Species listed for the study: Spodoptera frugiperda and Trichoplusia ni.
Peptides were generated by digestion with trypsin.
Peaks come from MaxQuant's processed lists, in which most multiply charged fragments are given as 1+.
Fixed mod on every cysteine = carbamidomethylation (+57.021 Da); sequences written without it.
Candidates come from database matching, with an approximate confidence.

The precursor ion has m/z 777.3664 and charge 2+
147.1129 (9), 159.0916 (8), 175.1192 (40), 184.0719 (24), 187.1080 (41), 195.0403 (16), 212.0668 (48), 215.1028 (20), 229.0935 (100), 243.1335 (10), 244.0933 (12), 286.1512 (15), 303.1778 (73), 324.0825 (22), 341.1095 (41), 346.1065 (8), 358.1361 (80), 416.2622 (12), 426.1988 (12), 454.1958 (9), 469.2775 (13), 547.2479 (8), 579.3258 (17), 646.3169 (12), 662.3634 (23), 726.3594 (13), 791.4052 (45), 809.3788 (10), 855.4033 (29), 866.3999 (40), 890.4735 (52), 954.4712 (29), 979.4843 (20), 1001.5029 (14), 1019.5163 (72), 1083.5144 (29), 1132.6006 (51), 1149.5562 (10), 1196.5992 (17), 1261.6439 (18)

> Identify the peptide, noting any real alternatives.
  NNELEVEM(ox)YIQR | confident, 99%

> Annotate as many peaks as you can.
b2+ 229.0935, b3+ 358.1361, y2+ 303.1778, y8-CH4SO+ 1019.5163, y7-CH4SO+ 890.4735, y9-CH4SO+ 1132.6006, b2-NH3+ 212.0668, y6-CH4SO+ 791.4052, b3-NH3+ 341.1095, y1+ 175.1192, y8+ 1083.5144, y6+ 855.4033, y7+ 954.4712, y5-CH4SO+ 662.3634, y10-CH4SO+ 1261.6439, y9+ 1196.5992, y4+ 579.3258, y2-NH3+ 286.1512, y5+ 726.3594, y3+ 416.2622, int NE 244.0933, int EL 243.1335, b4-NH3+ 454.1958